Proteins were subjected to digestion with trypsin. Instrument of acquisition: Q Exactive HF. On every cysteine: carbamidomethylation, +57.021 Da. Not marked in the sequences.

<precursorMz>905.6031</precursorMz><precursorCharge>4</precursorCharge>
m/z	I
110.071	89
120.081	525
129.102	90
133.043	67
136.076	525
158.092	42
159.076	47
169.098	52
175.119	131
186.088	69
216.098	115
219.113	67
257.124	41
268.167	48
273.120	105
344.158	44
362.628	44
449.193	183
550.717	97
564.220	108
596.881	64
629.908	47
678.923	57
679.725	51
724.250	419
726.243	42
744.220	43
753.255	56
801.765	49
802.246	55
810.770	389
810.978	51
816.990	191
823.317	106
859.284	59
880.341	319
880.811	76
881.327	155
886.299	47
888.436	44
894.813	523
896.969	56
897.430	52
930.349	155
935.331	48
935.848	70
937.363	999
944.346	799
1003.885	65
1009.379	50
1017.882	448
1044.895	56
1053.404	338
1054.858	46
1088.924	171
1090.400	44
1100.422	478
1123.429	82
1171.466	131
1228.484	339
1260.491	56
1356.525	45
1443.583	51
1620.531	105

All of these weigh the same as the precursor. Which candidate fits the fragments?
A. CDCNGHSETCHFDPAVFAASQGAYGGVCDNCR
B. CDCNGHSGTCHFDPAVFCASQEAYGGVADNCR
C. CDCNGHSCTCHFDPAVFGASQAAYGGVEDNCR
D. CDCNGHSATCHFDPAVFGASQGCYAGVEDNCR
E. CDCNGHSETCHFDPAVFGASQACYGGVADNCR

A (CDCNGHSETCHFDPAVFAASQGAYGGVCDNCR). Tally of matched b and y ions: 29 for A, 4 for B, 4 for C, 5 for D and 17 for E.

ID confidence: very high, 99%
Ions assigned: immonium H 110.07, immonium F 120.08, a1 133.04, immonium Y 136.08, y1-NH3 158.09, internal-AS 159.08, internal-PA 169.10, y1 175.12, internal-QG 186.09, internal-SQ 216.10, internal-FA 219.11, internal-QGA 257.12, internal-PAV 268.17, internal-SQG 273.12, internal-ASQG 344.16, y5++ 362.63, y3 449.19, y9++ 550.72, y4 564.22, b15+++ 596.88, b16+++ 629.91, b17+++ 678.92, b11++ 679.73, y5 724.25, b6 744.22, b12++ 753.26, b13-H2O++ 801.77, b13-NH3++ 802.25, b13++ 810.77, b22+++ 816.99, y6 823.32, b14++ 859.28, y7 880.34, b15-NH3++ 886.30, b15++ 894.81, b16-H2O++ 935.33, y8 937.36, b16++ 944.35, b17-NH3++ 1009.38, b17++ 1017.88, b18-NH3++ 1044.90, b18++ 1053.40, b19++ 1088.92, y9 1100.42, b20-H2O++ 1123.43, y10 1171.47, y11 1228.48, b23++ 1260.49, y13 1443.58, b13 1620.53